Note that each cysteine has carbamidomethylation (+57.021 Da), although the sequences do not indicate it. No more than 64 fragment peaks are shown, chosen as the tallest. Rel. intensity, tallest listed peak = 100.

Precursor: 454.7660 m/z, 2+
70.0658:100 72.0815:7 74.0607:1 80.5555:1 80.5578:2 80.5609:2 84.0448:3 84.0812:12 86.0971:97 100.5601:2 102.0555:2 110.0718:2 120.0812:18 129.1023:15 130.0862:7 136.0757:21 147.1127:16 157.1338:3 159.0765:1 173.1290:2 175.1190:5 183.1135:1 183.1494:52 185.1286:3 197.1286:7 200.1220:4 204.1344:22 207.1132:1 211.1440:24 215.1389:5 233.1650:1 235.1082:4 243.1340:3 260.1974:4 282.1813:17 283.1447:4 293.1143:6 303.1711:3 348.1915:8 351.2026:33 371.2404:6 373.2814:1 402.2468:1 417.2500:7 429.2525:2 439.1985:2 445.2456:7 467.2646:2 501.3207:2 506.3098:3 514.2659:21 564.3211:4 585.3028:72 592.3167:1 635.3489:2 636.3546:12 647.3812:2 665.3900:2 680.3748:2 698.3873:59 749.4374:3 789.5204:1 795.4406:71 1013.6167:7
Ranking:
  LPLAYFGK, 99%
Modified residues: none; Formula: C46H69N9O10; Theoretical neutral mass: 907.5167 Da; Error: +0.8 ppm; Explained intensity: 84%; Protein match: ABC transporter ATP-binding protein (FUT82_14275, A0A0B7GXR8); Residues: 109-116; Measured neutral mass: 907.517 Da; Order not shown by the fragments: none
Peak annotations: y1 (147.1127); y2 (204.1344); y3 (351.2026); y4 (514.2659); y5 (585.3028); y6 (698.3873); y7 (795.4406); b2 (211.1440); y1-18 (129.1023); y1-17 (130.0862); a2 (183.1494); internal LA-28 (157.1338); internal LA (185.1286); internal AY-28 (207.1132); internal AY (235.1082); internal PLA (282.1813); internal LAY (348.1915); internal AYFG (439.1985); internal PLAY (445.2456); internal PLAYF (592.3167); Imm-P (70.0658); Imm-K-17 (84.0812); Imm-L/I (86.0971); Imm-F (120.0812); Imm-Y (136.0757)

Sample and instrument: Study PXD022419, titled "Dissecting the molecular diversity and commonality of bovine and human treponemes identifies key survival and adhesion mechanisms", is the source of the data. Experimental condition: organism: Treponema phagedenis; material: cell pellet. The proteins were cleaved with trypsin. Data acquired on Q Exactive.